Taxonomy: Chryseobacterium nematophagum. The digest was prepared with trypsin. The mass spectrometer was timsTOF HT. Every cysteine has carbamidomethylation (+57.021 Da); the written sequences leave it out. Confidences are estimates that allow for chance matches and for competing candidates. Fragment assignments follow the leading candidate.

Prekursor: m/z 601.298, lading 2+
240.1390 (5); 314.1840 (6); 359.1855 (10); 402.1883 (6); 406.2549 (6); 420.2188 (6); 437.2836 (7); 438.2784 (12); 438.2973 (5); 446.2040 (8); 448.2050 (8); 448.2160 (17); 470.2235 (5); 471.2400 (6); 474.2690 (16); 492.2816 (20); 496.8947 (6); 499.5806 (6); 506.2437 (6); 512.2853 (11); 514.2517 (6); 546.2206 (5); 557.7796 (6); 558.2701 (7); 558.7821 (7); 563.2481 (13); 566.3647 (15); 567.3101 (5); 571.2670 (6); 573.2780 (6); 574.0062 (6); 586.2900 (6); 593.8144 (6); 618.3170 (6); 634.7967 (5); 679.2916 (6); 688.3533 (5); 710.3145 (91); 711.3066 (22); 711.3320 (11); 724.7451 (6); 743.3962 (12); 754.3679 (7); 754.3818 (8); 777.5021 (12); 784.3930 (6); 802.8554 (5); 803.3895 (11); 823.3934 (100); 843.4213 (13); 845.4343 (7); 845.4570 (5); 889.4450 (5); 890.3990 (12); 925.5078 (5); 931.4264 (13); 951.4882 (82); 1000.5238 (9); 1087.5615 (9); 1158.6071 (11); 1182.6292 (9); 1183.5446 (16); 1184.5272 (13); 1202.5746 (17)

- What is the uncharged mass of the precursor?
  1200.581 Da, from (m/z − 1.00728) × 2.

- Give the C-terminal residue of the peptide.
  Arginine, R.

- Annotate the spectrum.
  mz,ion
448.2160,y4
474.2690,b4-H2O
492.2816,b4
546.2206,y5-NH3
557.7796,y9²⁺
563.2481,y5
710.3145,y6
754.3818,b6
823.3934,y7
951.4882,y8

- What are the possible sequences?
  1. SYKIFDESGR (99%)

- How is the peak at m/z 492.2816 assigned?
  Ion: b4. m/z: 492.2816. Corresponds to the first 4 residues (SYKI), charge 1+.

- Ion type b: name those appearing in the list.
  b4 and b6.

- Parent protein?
  T9SS C-terminal target domain-containing protein (D1631_03490, A0A3M7TFR9), residues 222 to 231.